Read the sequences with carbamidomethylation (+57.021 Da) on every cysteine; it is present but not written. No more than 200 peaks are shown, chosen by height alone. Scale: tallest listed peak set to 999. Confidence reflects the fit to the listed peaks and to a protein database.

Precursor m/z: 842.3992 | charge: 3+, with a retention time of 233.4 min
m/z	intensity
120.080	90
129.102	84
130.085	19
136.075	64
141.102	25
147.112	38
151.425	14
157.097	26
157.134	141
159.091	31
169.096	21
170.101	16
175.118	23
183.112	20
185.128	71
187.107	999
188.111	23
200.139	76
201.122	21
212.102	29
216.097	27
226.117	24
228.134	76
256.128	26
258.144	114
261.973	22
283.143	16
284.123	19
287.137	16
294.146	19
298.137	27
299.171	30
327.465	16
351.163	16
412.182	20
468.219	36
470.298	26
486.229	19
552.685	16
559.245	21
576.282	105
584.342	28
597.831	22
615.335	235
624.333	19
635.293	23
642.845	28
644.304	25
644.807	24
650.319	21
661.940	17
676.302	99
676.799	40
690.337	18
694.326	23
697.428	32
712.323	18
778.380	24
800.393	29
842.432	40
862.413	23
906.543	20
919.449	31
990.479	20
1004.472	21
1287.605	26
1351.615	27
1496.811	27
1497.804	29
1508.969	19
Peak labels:
- y1, 147.11
- y2, 294.15
- y5, 576.28
- y6, 690.34
- y8, 862.41
- y13, 1351.62
- y13++, 676.30
- b2, 185.13
- b3, 299.17
- b8, 800.39
- b10, 1004.47
- y1-H2O, 129.10
- y1-NH3, 130.09
- y5-NH3, 559.25
- y13-CH4SO, 1287.61
- y13-CH4SO++, 644.30
- a2, 157.13
- int(APG), 226.12
- int(GVA), 228.13
- int(PGT), 256.13
- int(PNA), 283.14
- int(ATN), 287.14
- int(PEA), 298.14
- int(NPEA), 412.18
- F immonium, 120.08
- y13-CH4SO++ 13C, 644.81
- y13++ 13C, 676.80
Proposed sequence: AINPEAGFFGVAPGTSM(ox)ATNPNAM(ox)K
Estimated probability: 0.90
Monoisotopic mass: 2524.1726 Da; Precursor mass error: +1.2 ppm; Cleavages seen: 10 of 24; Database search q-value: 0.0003; Source protein: phosphoenolpyruvate carboxykinase (GTP) (TRIADDRAFT_49773, B3RIR2); Residues: 312-336; Residues whose order the peaks leave open: A1-I2, P4-F8, F9-G10, V11-A12, P13-M17, A18-T19, P21-A23

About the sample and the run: The sample is from Trichoplax sp. H2. Sample conditions: material: whole animals. The proteins underwent trypsin digestion. Instrument and fragmentation method: Q Exactive, HCD.